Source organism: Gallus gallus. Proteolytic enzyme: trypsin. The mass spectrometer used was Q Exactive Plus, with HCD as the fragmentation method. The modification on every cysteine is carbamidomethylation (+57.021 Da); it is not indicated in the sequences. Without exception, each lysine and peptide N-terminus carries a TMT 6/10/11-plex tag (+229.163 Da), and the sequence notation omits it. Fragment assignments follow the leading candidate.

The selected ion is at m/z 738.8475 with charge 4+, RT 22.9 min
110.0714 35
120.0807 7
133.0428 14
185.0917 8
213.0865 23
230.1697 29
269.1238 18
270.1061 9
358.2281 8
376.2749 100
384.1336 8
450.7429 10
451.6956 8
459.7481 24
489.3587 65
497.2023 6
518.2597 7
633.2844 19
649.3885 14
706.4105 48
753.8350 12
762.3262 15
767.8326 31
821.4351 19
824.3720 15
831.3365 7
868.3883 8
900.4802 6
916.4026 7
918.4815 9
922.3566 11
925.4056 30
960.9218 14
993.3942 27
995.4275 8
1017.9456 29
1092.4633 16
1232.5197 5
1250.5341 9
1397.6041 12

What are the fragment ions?
immonium H: 110.0714
immonium F: 120.0807
immonium C(cam): 133.0428
internal PD-28: 185.0917
internal PD: 213.0865
whole tag: 230.1697
internal PDG: 270.1061
b1: 358.2281
y1: 376.2749
y6-18^2: 450.7429
y6^2: 459.7481
y2: 489.3587
b2: 518.2597
b3: 633.2844
y3: 649.3885
y4: 706.4105
b4: 762.3262
b11^2: 767.8326
y5: 821.4351
b12^2: 824.3720
y6-18: 900.4802
b14-18^2: 916.4026
y6: 918.4815
b5: 922.3566
b14^2: 925.4056
b15^2: 960.9218
b6: 993.3942
b16^2: 1017.9456
b7: 1092.4633
b20^2: 1232.5197
b9: 1250.5341
b10: 1397.6041

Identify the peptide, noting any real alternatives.
QCDECAVGTFHLSDANPDGCLK
How sure: 99%